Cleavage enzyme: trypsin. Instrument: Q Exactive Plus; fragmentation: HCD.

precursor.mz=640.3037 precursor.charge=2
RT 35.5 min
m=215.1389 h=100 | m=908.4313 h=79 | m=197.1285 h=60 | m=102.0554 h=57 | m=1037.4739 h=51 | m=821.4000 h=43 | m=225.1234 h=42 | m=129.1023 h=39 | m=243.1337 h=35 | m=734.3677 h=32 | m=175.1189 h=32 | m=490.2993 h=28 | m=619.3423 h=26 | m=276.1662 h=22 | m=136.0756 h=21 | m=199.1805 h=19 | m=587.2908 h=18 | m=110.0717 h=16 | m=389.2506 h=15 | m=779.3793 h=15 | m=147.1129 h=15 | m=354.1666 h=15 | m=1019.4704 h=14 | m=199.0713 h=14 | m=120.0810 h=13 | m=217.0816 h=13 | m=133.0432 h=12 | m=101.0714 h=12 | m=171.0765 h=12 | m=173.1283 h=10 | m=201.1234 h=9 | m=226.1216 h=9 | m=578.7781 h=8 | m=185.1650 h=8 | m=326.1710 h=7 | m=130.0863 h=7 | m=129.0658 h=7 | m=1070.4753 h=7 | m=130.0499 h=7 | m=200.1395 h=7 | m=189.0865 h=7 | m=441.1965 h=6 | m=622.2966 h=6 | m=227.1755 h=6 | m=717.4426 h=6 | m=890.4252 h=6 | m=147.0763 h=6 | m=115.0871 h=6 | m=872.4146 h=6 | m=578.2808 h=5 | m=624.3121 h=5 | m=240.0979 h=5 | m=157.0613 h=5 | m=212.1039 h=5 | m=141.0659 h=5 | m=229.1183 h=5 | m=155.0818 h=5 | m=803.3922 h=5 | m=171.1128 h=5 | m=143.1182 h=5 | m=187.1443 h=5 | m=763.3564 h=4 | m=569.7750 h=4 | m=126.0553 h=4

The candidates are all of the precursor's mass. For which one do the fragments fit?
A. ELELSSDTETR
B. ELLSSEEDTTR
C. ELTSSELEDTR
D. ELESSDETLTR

D = ELESSDETLTR.

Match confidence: firm
Assignments:
102.0554,a1
175.1189,y1
189.0865,internal ES-CO
199.0713,internal ES-H2O
215.1389,a2
217.0816,internal ES
225.1234,b2-H2O
243.1337,b2
276.1662,y2
354.1666,b3-H2O
389.2506,y3
441.1965,b4-H2O
490.2993,y4
619.3423,y5
734.3677,y6
803.3922,y7-H2O
821.4000,y7
890.4252,y8-H2O
908.4313,y8
1019.4704,y9-H2O
1037.4739,y9